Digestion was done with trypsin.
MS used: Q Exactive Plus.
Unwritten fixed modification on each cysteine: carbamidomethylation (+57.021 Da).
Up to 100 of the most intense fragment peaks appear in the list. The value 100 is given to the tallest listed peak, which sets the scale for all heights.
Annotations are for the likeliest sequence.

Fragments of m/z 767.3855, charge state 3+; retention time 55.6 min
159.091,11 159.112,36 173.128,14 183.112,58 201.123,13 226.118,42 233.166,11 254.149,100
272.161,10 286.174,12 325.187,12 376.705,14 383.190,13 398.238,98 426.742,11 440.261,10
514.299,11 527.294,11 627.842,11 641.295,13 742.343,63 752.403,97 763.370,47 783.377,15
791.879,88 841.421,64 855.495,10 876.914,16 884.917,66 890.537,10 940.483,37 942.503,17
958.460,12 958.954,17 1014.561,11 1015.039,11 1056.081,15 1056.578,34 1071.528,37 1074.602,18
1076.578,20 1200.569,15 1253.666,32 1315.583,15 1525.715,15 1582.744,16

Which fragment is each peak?
immonium W (159.091), a(2) (173.128), b(2)-H2O (183.112), b(2) (201.123), b(3)-H2O (254.149), b(3) (272.161), internal TAL (286.174), internal GPLD (383.190), b(5)-H2O (514.299), y(6) (641.295), y(7) (742.343), y(14)++ (763.370), y(15)-NH3++ (783.377), y(15)++ (791.879), y(8) (841.421), y(16)++ (884.917), y(9) (940.483), y(17)++ (958.460), y(17)++ iso1 (958.954), y(10) (1071.528), y(11) (1200.569), y(12) (1315.583), y(14) (1525.715), y(15) (1582.744)

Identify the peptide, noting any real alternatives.
1. VTALFWGPLDEMVVTGHENGK - 99%

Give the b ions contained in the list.
b2 and b3.